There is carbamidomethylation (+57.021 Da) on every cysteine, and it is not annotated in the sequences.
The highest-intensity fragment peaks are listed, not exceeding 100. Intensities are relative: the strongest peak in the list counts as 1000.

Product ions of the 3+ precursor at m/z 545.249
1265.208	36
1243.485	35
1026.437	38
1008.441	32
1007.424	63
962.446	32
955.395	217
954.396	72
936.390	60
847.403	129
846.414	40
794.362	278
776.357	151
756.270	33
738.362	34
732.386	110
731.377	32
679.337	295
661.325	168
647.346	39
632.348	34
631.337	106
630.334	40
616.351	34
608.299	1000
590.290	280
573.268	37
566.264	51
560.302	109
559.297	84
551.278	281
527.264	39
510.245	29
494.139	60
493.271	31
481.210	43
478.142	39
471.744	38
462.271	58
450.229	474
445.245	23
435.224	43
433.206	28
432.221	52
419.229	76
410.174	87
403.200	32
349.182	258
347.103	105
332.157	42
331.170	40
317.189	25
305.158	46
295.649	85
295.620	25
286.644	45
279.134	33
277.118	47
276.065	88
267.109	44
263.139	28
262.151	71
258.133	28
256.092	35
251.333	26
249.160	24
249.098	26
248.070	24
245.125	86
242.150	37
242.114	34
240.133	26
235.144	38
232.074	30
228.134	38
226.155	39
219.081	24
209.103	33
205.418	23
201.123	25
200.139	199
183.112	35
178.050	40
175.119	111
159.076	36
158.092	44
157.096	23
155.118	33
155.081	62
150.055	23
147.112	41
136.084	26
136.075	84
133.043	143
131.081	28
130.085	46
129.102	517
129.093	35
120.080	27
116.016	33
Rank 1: AKYVM[Oxidation]ACDAGTTSSR, almost certain, 98%
Modifications: oxidation on M5
Chemical formula: C65H108N20O25S2
Intensity explained: 65%
Backbone bonds with an ion: 12 of 14
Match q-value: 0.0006
Protein: Glycerol kinase (glpK, E6MJW5)
Location: 2-16
Observed mass: 1632.725 Da
Order not fixed by the main ion series: A1-K2, Y3-V4
Interpreted peaks: {"131.081": "GT-CO internal", "133.043": "Imm-C(cam)", "136.075": "Imm-Y", "158.092": "y1-NH3", "159.076": "GT internal", "175.119": "y1", "183.112": "b2-NH3", "200.139": "b2", "219.081": "M[Oxidation]A internal", "232.074": "AC internal", "235.144": "YV-CO internal", "245.125": "y2-NH3", "248.070": "CD-CO internal", "262.151": "y2", "263.139": "YV internal", "276.065": "CD internal", "295.649": "y6-H2O^2", "305.158": "b5^2", "331.170": "y3-H2O", "332.157": "y3-NH3", "347.103": "ACD internal", "349.182": "y3", "410.174": "YVM[Oxidation] internal", "432.221": "y4-H2O", "433.206": "y4-NH3", "445.245": "b4-NH3", "450.229": "y4", "462.271": "b4", "481.210": "YVM[Oxidation]A internal", "494.139": "M[Oxidation]ACD internal", "551.278": "y5", "590.290": "y6-H2O", "608.299": "y6", "661.325": "y7-H2O", "679.337": "y7", "776.357": "y8-H2O", "794.362": "y8", "936.390": "y9-H2O", "954.396": "y9", "955.395": "b8", "1007.424": "y10-H2O", "1026.437": "b9"}

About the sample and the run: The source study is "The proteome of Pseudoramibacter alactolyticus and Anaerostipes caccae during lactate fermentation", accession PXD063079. Species listed for the study: Anaerostipes caccae and Pseudoramibacter alactolyticus. The peptides result from digestion with trypsin. Fragmentation was carried out by HCD, with Q Exactive as the instrument.